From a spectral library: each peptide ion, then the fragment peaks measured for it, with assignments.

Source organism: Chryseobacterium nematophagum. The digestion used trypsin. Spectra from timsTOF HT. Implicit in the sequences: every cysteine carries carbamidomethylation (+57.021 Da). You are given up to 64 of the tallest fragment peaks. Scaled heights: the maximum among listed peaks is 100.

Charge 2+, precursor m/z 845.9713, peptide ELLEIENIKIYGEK
243.131	2	b2
243.137	3	?
338.211	3	b3-H2O
356.218	5	b3
459.176	2	?
477.199	7	?
485.257	6	b4
485.266	6	?
496.244	5	y4
548.271	4	?
576.268	6	?
598.347	5	b5
602.355	3	?
606.237	2	?
609.321	6	y5
613.302	2	?
673.399	2	?
677.316	2	?
687.304	2	?
705.312	7	?
723.857	4	?
724.904	10	y12++
727.388	3	b6
737.417	6	y6
737.447	2	?
772.899	2	?
774.451	4	?
781.448	2	y13++
791.389	3	?
803.376	2	?
815.927	2	?
823.404	2	?
836.963	7	parent-H2O++
837.478	4	?
837.950	2	?
841.431	3	b7
851.505	2	?
888.486	13	?
964.544	6	y8
987.558	9	?
1007.531	2	?
1093.588	4	y9
1094.596	5	y9 iso1
1094.608	2	?
1116.570	2	?
1116.603	16	?
1153.599	2	?
1206.670	14	y10
1215.667	8	?
1330.695	10	?
1335.710	4	?
1335.714	8	y11
1359.738	2	?
1445.708	9	?
1445.733	16	?
1449.806	6	?
1647.811	3	?
1654.914	3	?
1673.852	11	?
1673.863	10	?
1673.939	7	?
1687.848	2	?
1690.928	100	parent
1691.865	80	?
Confidence: almost certain

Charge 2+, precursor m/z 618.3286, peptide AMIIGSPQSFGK
271.148	1	?
313.154	3	internal SPQ
316.168	9	b3
351.206	5	y3
382.177	2	?
398.240	3	?
401.254	2	?
438.234	7	y4
442.208	1	?
444.216	1	?
460.217	1	internal PQSF
486.278	1	b5
529.237	1	?
529.251	1	?
547.253	1	?
555.299	1	b6-H2O
566.285	2	y5
576.283	2	?
586.258	3	?
587.271	2	?
597.285	1	?
597.788	2	?
604.270	1	?
609.350	1	?
637.342	1	?
638.356	1	?
645.330	4	y6-H2O
662.297	2	?
663.329	3	?
663.348	40	y6
689.363	2	?
699.338	2	?
712.362	1	?
717.363	2	?
722.429	1	?
723.437	1	?
750.376	9	y7
751.390	4	?
776.398	3	?
780.424	5	?
789.387	7	y8-H2O
790.408	1	?
791.380	2	?
807.373	2	?
807.401	100	y8
832.451	1	?
857.500	3	?
886.433	1	?
902.471	3	y9-H2O
904.466	2	?
919.453	3	?
920.486	54	y9
930.494	1	?
931.484	1	?
933.505	2	?
998.586	2	?
1015.554	2	y10-H2O
1033.573	14	y10
1034.541	1	?
1216.657	3	?
1217.688	2	?
1234.588	9	?
1235.669	7	?
1235.725	2	?
Confidence: almost certain